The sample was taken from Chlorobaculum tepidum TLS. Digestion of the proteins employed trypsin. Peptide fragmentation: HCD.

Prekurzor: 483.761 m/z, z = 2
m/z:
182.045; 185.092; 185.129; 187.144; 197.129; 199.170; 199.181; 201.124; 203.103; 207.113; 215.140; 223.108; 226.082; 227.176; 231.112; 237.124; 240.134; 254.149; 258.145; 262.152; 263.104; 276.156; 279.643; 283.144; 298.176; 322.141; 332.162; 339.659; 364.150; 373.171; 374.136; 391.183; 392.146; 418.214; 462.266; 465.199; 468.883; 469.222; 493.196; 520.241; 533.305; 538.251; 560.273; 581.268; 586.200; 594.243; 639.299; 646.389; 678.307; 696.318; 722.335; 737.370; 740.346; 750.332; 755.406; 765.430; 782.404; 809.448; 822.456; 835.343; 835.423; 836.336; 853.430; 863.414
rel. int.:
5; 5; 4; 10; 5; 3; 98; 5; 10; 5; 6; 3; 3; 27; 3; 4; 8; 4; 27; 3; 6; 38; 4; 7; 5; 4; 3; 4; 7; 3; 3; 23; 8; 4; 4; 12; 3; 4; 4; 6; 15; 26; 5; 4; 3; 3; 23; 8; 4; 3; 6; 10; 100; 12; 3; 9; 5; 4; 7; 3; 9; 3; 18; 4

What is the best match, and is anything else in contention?
- LLTTFDEK | 99%

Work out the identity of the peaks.
185.09: internal-TT-H2O, 187.14: internal-LT-CO, 197.13: internal-LT-H2O, 199.18: a(2)+, 203.10: internal-TT, 215.14: internal-LT, 227.18: b(2)+, 258.15: y(2)-H2O+, 263.10: internal-FD, 276.16: y(2)+, 364.15: internal-TFD, 373.17: y(3)-H2O+, 374.14: internal-FDE-H2O, 391.18: y(3)+, 392.15: internal-FDE, 418.21: y(7)-H2O++, 465.20: internal-TTFD, 493.20: internal-TFDE, 520.24: y(4)-H2O+, 538.25: y(4)+, 639.30: y(5)+, 722.34: y(6)-H2O+, 740.35: y(6)+, 835.42: y(7)-H2O+, 853.43: y(7)+